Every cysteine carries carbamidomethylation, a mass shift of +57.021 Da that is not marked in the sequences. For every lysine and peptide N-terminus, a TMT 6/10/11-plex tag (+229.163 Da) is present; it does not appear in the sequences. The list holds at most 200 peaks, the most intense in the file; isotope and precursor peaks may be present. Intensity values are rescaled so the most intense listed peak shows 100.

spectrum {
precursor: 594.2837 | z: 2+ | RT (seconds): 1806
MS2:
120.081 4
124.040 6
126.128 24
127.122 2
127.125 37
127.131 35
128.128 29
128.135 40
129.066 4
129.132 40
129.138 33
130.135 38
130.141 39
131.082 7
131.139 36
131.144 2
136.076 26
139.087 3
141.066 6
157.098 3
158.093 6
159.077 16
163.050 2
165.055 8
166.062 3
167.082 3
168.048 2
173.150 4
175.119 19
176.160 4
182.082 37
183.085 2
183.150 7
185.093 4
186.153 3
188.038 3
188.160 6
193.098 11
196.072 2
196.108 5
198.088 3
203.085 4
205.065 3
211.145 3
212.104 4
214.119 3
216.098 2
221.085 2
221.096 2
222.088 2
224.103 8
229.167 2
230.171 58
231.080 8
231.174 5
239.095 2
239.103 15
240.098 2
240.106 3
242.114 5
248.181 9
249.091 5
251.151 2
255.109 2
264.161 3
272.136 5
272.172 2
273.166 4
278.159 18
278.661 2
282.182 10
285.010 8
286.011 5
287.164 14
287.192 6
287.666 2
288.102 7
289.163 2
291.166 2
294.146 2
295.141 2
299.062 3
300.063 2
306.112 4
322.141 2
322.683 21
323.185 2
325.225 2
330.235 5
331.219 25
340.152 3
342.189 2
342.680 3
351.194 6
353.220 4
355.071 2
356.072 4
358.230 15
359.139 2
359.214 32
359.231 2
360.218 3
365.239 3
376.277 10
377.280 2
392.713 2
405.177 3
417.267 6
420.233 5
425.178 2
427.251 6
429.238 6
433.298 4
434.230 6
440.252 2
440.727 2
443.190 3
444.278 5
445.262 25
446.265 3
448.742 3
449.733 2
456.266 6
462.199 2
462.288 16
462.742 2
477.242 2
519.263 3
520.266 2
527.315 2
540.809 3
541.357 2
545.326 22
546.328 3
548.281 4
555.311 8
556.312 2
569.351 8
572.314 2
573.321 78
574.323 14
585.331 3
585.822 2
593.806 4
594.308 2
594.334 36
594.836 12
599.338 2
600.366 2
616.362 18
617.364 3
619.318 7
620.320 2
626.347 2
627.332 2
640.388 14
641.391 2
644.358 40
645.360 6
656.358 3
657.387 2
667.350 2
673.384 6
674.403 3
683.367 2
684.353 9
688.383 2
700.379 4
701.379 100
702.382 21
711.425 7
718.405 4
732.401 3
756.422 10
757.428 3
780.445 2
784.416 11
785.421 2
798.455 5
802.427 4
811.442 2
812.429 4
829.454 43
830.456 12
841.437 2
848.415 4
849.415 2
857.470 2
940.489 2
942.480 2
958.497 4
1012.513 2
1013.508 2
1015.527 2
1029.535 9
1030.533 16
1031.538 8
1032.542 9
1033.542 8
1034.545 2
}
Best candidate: GASQAGM(ox)TGY
Certainty: secure, 99%
Runners-up: none in contention
Molecular formula: C46[13C]4H79N12[15N]O18S
Explained intensity: 54%
Bonds covered: 9 of 9
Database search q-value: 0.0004
Termini: one end was not made by the enzyme
Residues whose order the peaks leave open: none
Interpreted peaks:
126.128  reporter
127.122  reporter
127.125  reporter
127.131  reporter
128.128  reporter
128.135  reporter
129.132  reporter
129.138  reporter
130.135  reporter
130.141  reporter
131.139  reporter
131.144  reporter
136.076  immonium Y
182.082  y1
183.085  y1+i
230.171  tag ion
231.174  tag ion+i
239.103  y2
240.106  y2+i
287.192  b1
288.102  internal-GM(ox)T-H2O
306.112  internal-GM(ox)T
322.141  y3-H2O
330.235  a2
340.152  y3
358.230  b2
359.231  b2+i
417.267  a3
427.251  b3-H2O
445.262  b3
446.265  b3+i
545.326  a4
546.328  a4+i
555.311  b4-H2O
556.312  b4-H2O+i
573.321  b4
574.323  b4+i
616.362  a5
617.364  a5+i
626.347  b5-H2O
627.332  b5-NH3
644.358  b5
645.360  b5+i
673.384  a6
683.367  b6-H2O
684.353  b6-NH3
701.379  b6
702.382  b6+i
784.416  b7-CH4SO
785.421  b7-CH4SO+i
848.415  b7
849.415  b7+i
942.480  b9-CH4SO

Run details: Sample: Mus musculus. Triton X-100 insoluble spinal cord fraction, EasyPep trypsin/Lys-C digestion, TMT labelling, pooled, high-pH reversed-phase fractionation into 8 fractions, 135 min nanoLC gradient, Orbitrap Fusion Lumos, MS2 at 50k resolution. The peptides come from proteins digested with trypsin. Spectra from Orbitrap Fusion Lumos.